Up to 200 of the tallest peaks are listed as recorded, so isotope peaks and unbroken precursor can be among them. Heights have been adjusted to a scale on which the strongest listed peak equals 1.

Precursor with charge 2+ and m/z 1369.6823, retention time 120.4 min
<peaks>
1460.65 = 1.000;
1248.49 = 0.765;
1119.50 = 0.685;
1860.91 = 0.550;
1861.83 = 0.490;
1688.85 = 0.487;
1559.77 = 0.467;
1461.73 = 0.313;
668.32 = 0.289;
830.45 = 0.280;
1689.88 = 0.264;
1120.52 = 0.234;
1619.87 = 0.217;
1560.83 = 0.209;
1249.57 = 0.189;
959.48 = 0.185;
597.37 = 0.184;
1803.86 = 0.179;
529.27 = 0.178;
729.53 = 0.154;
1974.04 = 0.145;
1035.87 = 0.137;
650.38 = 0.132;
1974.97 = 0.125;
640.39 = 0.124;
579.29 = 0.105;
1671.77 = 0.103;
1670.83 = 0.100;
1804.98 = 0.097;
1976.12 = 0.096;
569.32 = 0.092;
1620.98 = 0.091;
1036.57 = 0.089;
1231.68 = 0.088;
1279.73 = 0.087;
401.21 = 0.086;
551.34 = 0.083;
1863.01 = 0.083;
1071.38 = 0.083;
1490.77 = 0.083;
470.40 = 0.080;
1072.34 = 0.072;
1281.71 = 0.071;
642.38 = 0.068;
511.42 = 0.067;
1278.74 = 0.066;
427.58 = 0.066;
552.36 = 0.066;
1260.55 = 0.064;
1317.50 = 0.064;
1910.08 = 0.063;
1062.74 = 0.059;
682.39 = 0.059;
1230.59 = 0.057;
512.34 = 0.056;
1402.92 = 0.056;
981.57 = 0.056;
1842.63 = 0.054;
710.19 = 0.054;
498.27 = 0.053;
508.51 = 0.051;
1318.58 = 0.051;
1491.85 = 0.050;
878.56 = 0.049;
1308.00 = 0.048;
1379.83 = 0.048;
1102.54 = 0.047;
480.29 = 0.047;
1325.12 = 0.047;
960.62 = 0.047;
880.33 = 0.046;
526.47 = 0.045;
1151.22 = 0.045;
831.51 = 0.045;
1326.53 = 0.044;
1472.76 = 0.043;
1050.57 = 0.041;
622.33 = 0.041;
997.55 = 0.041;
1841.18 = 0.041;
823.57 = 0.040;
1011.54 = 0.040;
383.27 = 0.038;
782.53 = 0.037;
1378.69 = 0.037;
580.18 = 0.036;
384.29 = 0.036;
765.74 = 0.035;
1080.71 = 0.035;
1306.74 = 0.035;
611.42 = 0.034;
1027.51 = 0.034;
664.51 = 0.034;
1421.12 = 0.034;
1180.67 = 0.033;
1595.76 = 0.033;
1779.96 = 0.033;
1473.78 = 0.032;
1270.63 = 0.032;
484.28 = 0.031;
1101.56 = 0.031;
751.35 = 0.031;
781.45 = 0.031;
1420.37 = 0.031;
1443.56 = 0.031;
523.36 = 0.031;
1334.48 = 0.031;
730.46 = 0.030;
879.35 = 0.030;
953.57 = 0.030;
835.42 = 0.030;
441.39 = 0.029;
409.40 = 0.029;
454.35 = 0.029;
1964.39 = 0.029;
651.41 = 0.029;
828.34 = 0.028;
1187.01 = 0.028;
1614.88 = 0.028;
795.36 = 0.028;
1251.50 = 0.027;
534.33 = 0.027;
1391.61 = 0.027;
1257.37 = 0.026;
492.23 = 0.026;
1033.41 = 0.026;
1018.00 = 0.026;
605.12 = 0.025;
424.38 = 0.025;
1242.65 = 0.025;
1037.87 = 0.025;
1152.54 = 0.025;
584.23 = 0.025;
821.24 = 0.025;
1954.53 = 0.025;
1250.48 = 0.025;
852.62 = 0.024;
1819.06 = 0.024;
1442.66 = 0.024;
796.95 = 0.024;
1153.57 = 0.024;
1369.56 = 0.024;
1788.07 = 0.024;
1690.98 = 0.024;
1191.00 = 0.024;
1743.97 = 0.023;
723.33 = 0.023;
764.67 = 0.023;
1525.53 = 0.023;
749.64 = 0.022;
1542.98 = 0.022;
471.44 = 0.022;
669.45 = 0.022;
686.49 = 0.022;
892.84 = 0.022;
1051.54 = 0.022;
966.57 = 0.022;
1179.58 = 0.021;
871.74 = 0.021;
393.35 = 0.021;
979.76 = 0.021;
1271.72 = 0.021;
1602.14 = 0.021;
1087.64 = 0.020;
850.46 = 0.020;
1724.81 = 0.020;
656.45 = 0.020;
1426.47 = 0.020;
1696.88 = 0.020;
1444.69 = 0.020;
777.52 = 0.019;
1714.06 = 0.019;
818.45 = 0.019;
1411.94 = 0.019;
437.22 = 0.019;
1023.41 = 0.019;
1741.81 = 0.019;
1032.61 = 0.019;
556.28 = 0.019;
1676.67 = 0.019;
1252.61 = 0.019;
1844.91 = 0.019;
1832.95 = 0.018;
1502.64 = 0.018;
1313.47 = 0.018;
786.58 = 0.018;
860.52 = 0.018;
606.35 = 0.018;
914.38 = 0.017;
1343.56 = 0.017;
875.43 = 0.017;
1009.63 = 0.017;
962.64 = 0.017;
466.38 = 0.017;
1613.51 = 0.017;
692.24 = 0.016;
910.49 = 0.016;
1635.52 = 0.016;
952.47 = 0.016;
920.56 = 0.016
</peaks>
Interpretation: APESLVAPLGDEVVLEC[Carbamidomethyl]ETSLQPER (confidence 99%)
PTMs: carbamidomethylation on C17
Mass error: +0.7 ppm
Share of listed intensity explained: 66%
Cleavages seen: 17 of 24
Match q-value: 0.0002
Neutral mass: 2737.350 Da
Order not shown by the fragments: A1-L5, V14-L15, P23-R25
Matched peaks:
| m/z | ion |
|---|---|
| 401.21 | y3 |
| 470.40 | a5 |
| 480.29 | b5-H2O |
| 498.27 | b5 |
| 529.27 | y4 |
| 569.32 | a6 |
| 579.29 | b6-H2O |
| 580.18 | b6-H2O 13C |
| 597.37 | b6 |
| 640.39 | a7 |
| 642.38 | y5 |
| 650.38 | b7-H2O |
| 651.41 | b7-H2O 13C |
| 668.32 | b7 |
| 669.45 | b7 13C |
| 729.53 | y6 |
| 730.46 | y6 13C |
| 830.45 | y7 |
| 831.51 | y7 13C |
| 860.52 | b9-H2O |
| 878.56 | b9 |
| 959.48 | y8 |
| 960.62 | y8 13C |
| 1035.87 | y18++ |
| 1050.57 | b11 |
| 1051.54 | b11 13C |
| 1102.54 | y9-NH3 |
| 1119.50 | y9 |
| 1120.52 | y9 13C |
| 1179.58 | b12 |
| 1230.59 | y10-H2O |
| 1248.49 | y10 |
| 1249.57 | y10 13C |
| 1278.74 | b13 |
| 1460.65 | y12 |
| 1461.73 | y12 13C |
| 1472.76 | b15-H2O |
| 1473.78 | b15-H2O 13C |
| 1490.77 | b15 |
| 1491.85 | b15 13C |
| 1559.77 | y13 |
| 1560.83 | y13 13C |
| 1619.87 | b16 |
| 1620.98 | b16 13C |
| 1670.83 | y14-H2O |
| 1688.85 | y14 |
| 1689.88 | y14 13C |
| 1779.96 | b17 |
| 1803.86 | y15 |
| 1804.98 | y15 13C |
| 1860.91 | y16 |
| 1861.83 | y16 13C |
| 1974.04 | y17 |
| 1974.97 | y17 13C |

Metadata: Sample: Drosophila melanogaster. Experimental condition: material: whole larvae; genotype: act-Gal4, Gal80ts > UAS-Ihog-RFP; treatment: RFP-Trap pull-down of Ihog-RFP; time: 18 h transgene expression; extract: RFP-Trap immunoprecipitate. The sample was digested using trypsin. These are CID spectra acquired on LTQ Orbitrap Velos. The fragment scans are low resolution (about ±0.5 m/z).